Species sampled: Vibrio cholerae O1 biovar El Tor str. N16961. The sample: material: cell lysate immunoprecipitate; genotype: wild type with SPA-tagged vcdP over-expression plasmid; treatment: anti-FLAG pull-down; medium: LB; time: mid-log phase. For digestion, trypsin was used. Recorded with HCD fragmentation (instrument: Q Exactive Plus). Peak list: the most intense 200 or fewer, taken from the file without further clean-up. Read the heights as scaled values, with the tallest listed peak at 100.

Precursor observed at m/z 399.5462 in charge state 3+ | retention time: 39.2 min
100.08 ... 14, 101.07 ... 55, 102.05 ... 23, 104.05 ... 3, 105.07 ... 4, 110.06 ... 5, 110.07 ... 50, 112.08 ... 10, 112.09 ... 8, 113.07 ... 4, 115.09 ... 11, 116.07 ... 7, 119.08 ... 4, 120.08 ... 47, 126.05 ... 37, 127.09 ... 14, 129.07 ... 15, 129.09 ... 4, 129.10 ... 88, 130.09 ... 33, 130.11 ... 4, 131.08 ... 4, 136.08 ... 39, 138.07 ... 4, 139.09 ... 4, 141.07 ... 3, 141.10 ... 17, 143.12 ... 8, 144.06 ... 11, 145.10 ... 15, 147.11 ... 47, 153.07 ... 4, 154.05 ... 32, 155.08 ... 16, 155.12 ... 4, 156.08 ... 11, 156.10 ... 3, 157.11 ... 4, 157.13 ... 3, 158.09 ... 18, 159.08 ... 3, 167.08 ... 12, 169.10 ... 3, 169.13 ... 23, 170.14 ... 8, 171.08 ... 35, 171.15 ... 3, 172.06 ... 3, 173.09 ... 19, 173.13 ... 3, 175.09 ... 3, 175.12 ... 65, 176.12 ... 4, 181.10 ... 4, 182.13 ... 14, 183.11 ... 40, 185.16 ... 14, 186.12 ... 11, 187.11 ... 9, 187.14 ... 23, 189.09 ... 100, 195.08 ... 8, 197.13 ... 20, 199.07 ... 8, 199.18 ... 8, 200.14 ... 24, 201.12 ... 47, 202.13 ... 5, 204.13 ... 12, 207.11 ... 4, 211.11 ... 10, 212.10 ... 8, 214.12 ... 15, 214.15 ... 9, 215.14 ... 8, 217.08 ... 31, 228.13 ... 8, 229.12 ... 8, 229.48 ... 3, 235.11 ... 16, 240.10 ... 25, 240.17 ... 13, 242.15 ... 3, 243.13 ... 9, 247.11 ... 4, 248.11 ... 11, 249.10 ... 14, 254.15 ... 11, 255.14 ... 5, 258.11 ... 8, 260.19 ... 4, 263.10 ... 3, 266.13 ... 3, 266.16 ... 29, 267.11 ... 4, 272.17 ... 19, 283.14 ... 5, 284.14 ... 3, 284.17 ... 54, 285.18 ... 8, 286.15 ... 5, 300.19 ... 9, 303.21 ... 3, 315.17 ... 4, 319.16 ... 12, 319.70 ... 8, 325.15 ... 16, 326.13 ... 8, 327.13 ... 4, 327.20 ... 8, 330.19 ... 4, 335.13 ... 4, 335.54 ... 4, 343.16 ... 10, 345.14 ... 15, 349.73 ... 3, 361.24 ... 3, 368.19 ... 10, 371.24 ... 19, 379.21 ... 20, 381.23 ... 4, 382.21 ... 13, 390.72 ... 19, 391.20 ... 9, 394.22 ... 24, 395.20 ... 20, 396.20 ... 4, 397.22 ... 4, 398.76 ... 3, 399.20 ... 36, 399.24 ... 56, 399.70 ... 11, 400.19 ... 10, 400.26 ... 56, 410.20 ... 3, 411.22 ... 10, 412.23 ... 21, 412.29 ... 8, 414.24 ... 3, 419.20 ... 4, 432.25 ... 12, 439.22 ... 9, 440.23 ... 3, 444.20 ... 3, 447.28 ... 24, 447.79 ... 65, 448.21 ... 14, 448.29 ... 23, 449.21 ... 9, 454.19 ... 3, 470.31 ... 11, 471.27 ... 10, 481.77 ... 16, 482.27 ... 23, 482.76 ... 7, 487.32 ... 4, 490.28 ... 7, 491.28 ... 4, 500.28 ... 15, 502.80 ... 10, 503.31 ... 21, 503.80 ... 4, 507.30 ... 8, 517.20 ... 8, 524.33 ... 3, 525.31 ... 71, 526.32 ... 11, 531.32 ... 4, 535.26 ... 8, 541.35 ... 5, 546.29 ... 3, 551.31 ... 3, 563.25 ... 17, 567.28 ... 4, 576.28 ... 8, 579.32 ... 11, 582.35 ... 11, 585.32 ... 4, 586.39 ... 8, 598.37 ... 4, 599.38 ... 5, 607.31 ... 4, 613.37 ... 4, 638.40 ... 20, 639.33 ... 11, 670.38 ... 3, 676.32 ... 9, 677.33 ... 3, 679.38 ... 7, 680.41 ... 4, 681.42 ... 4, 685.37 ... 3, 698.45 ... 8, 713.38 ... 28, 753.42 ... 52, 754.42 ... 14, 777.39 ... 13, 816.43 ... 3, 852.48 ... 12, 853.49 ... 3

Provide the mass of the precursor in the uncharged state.
Multiplying (m/z − 1.00728) by 3 gives a neutral mass of 1195.617 Da.

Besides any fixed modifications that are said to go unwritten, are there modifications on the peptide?
Modifications to report: none.

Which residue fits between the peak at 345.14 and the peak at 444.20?
Between the peaks lies a gap of 99.06, matching valine (V), for which the residue mass is 99.07.

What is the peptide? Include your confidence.
SEQVDILQHK
Match probability: 99%

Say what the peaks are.
101.07 (imm Q), 102.05 (imm E), 110.07 (imm H), 129.10 (y1-H2O), 130.09 (y1-NH3), 130.11 (y1-H2O+i), 147.11 (y1), 189.09 (a2), 199.07 (b2-H2O), 217.08 (b2), 266.16 (y2-H2O), 284.17 (y2), 285.18 (y2+i), 319.70 (y5^2), 327.13 (b3-H2O), 343.16 (internal-QVD), 345.14 (b3), 379.21 (internal-LQH), 394.22 (y3-H2O), 395.20 (y3-NH3), 396.20 (y3-NH3+i), 412.23 (y3), 444.20 (b4), 481.77 (y8-H2O^2), 482.27 (y8-NH3^2), 507.30 (y4-H2O), 525.31 (y4), 526.32 (y4+i), 546.29 (y9-H2O^2), 638.40 (y5), 753.42 (y6), 754.42 (y6+i), 852.48 (y7), 853.49 (y7+i)